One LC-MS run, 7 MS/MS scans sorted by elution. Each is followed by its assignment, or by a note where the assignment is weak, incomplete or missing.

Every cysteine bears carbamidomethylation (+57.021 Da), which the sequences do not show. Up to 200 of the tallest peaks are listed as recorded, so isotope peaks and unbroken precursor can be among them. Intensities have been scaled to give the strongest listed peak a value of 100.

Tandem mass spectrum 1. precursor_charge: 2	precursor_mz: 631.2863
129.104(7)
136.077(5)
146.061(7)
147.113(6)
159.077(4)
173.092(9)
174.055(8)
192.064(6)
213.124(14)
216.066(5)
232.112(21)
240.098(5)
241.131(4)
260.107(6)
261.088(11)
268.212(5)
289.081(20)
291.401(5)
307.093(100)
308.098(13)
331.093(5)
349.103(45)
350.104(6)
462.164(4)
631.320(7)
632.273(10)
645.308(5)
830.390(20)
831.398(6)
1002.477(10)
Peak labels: y1-18 129.104, y1 147.113, a2 232.112, b2 260.107, y8 830.390, y8 13C 831.398, y10 1002.477
Top candidate: CVTAPSGPCGQK 60% / anything else 40%

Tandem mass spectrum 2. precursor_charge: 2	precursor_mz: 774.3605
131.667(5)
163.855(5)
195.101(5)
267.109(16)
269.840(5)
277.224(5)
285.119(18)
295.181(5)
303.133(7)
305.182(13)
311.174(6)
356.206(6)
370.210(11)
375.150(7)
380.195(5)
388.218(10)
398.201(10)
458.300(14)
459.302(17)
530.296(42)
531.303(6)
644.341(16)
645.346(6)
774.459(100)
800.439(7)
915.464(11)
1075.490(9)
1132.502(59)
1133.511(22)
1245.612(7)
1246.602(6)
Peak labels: b4-18 285.119, b4 303.133, y3 305.182, internal VNP 311.174, b5-18 398.201, y5 530.296, y5 13C 531.303, y6 644.341, y6 13C 645.346, y8 800.439, y9 915.464, y10 1075.490, y11 1132.502, y11 13C 1133.511, y12 1245.612
Top candidate: AGSSIGCDGVNPQTGK 99%
Calculated mass: 1546.7046 Da
Error: +1.2 ppm
Matched intensity: 52%
Order not shown by the fragments: A1-S4, G9-V10, P12-Q13, T14-K16

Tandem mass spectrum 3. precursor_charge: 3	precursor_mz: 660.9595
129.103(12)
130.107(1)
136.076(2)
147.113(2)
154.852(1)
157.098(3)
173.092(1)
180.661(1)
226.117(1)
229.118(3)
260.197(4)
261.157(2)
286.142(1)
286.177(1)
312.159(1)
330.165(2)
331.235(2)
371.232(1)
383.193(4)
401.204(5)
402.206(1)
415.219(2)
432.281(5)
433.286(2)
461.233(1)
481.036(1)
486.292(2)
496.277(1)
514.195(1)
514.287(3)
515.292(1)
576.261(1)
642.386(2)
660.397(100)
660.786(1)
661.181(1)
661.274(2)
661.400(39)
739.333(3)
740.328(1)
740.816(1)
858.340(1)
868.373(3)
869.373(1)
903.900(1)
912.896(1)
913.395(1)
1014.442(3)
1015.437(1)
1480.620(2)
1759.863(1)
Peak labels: a2 129.103, a2 13C 130.107, imm Y 136.076, y1 147.113, b2 157.098, internal VE 229.118, y2 261.157, b3 286.142, y4 461.233, y5 576.261, y6 739.333, y13^2 740.816, y7 868.373, y7 13C 869.373, y16-18^2 903.900, y16^2 912.896, y16^2 13C 913.395, b10 1014.442, b10 13C 1015.437, y13 1480.620
Top candidate: GVESKPEGDDVEYDAENK 99%
Calculated mass: 1979.8596 Da
Error: -1.5 ppm
Matched intensity: 19%
Order not shown by the fragments: G1-V2, S4-K5, P6-D10, A15-E16

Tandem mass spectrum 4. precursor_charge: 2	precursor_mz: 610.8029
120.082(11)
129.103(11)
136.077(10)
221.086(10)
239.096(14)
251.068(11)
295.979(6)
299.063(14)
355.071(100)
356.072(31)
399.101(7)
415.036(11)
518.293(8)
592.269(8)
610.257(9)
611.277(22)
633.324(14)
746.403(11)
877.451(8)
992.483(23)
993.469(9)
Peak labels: y1-18 129.103, y5 518.293, y6 633.324, y7 746.403, y8 877.451, y9 992.483
Top candidate: VQDMIDNGLSK isolated at M+1 99%
Calculated mass: 1218.5914 Da
Matched intensity: 21%
Order not shown by the fragments: V1-Q2, N7-K11

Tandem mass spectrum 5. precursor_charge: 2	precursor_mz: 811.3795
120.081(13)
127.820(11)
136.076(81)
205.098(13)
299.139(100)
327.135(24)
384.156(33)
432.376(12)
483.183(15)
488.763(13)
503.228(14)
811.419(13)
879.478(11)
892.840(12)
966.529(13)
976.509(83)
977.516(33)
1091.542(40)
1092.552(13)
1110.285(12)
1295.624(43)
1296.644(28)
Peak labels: imm F 120.081, imm Y 136.076, internal GF 205.098, a2 299.139, b2 327.135, b3 384.156, y9^2 488.763, y9 976.509, y9 13C 977.516, y10 1091.542, y10 13C 1092.552, y12 1295.624
Top candidate: YYGFDPATSTWVSK 90%
Calculated mass: 1620.7460 Da
Error: -1.0 ppm
Matched intensity: 78%
Order not shown by the fragments: P6-K14

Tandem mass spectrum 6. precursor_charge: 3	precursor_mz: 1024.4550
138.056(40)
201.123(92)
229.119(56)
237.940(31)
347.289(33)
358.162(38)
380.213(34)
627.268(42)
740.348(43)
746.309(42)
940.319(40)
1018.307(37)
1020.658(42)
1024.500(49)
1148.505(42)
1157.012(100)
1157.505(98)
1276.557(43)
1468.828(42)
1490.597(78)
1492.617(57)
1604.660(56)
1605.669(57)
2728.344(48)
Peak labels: a2 201.123, b2 229.119, b3 358.162, b6-18 627.268, b7-18 740.348, y19-17^2 1148.505, y19^2 1157.012, y19^2 13C 1157.505, y12 1490.597, y13 1604.660, y13 13C 1605.669
Top candidate: DLEEGTLPTFSYINPECCTIDSM(ox)HPK isolated at M+1 55% / anything else 45%

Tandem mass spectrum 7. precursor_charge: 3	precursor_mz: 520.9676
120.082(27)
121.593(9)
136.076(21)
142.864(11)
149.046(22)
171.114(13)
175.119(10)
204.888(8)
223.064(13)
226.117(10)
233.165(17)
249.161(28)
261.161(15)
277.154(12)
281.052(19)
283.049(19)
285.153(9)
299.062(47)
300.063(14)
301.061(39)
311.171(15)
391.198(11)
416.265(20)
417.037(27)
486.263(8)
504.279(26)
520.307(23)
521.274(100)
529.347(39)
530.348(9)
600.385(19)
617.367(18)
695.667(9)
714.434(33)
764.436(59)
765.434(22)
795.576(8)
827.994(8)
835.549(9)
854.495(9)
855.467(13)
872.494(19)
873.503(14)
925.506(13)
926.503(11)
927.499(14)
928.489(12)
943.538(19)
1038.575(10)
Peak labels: imm F 120.082, b2 171.114, y1 175.119, internal GSVF 391.198, y3 416.265, b5-18 486.263, b5 504.279, y4 529.347, y4 13C 530.348, y5 600.385, b6 617.367, y6 714.434, y8-18 854.495, y8-17 855.467, y8 872.494, y8 13C 873.503, y9-18 925.506, y9-18 13C 926.503, y9 943.538
Top candidate: IGSVFLAGTNALQLR isolated at M+1 99%
Calculated mass: 1558.8831 Da
Matched intensity: 35%
Order not shown by the fragments: I1-G2, S3-F5, G8-T9, Q13-L14

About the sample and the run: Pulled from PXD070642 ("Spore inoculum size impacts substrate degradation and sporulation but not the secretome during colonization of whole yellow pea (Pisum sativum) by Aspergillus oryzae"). Species in the dataset: Lathyrus oleraceus and Aspergillus oryzae RIB40. The study asks how spore inoculum size affects solid-state fermentation of whole yellow pea by Aspergillus oryzae, grown for 7 days. Aqueous extracts of colonized peas from different inoculum sizes were compared by secretome proteomics, alongside enzyme assays, colonization, biomass loss and sporulation. Experimental condition: material: aqueous extract of colonized pea; time: 7 days; medium: whole yellow pea (solid-state fermentation). Enzyme: trypsin. Spectrometer: Orbitrap Exploris 480.